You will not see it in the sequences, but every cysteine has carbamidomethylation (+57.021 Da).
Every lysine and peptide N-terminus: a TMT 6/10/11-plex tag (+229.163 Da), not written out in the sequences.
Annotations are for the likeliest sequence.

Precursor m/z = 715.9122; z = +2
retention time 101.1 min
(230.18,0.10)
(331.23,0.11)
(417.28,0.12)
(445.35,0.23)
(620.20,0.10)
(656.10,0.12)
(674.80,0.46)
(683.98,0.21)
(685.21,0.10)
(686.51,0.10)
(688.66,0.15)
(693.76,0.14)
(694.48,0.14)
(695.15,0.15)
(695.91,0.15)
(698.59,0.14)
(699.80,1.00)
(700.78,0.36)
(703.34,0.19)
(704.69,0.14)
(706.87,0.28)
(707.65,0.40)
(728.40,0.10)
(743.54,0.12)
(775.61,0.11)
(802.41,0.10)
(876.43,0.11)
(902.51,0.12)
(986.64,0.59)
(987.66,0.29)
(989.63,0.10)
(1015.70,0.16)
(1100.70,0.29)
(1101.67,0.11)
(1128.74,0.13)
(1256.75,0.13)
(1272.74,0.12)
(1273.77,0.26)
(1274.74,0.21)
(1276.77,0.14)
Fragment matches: 703.34 -> y6; 986.64 -> y9 +PSV; 1100.70 -> y10 +N; 331.23 -> b1 +T; 445.35 -> b2 +N; 728.40 -> b5 +PSV; 902.51 -> b7 +SS; 1015.70 -> b8 +L; 1128.74 -> b9 +L; 1256.75 -> b10 +Q; 686.51 -> y6-NH3; 417.28 -> a2; 706.87 -> parent-H2O²⁺; 987.66 -> y9 isotope; 1101.67 -> y10 isotope
Top candidate: TNPSVSSLLQR 0.99
Formula: C58[13C]4H108N17[15N]O20; Calculated monoisotopic mass: 1429.8092 Da; Precursor error: +0.5 ppm; Matched intensity: 37%; Cleavages seen: 7 of 10; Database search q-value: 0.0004; Organism: Homo sapiens; Order not shown by the fragments: P3-V5

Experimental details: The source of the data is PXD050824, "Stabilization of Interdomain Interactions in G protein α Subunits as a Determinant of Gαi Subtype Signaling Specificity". The biological source of the sample is Homo sapiens. The proteins underwent trypsin digestion. Acquired on Orbitrap Fusion with CID. Low-resolution MS/MS; allow 0.5 m/z on fragment masses.